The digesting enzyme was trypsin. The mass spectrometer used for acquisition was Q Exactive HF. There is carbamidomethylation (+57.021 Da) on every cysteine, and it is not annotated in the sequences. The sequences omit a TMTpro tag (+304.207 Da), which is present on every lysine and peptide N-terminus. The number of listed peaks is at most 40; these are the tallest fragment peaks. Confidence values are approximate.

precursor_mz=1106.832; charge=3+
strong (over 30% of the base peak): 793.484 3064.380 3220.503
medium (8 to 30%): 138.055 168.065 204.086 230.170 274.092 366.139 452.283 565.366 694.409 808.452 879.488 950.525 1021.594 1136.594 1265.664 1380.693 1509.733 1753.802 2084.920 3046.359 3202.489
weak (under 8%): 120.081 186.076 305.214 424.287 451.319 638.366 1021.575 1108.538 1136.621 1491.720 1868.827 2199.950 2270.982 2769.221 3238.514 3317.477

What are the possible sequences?
1. FLENAAADFS[Phospho]DEDEDEDIDGREK, secure, 99%

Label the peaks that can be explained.
120.081 → imm. F
305.214 → whole tag
424.287 → a(1)
451.319 → y(1)
452.283 → b(1)
565.366 → b(2)
694.409 → b(3)
793.484 → y(4)
808.452 → b(4)
879.488 → b(5)
950.525 → b(6)
1021.594 → y(6)
1136.594 → b(8)
1136.621 → y(7)
1265.664 → y(8)
1380.693 → y(9)
1491.720 → y(10)-18
1509.733 → y(10)
1753.802 → y(12)
1868.827 → y(13)
2270.982 → y(17)-98
2769.221 → y(22)-98

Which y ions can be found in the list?
y1, y4, y6, y7, y8, y9, y10, y12 and y13.

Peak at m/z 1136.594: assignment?
m/z 1136.594 is due to b(8), that is, the first 8 residues (FLENAAAD), charge 1+.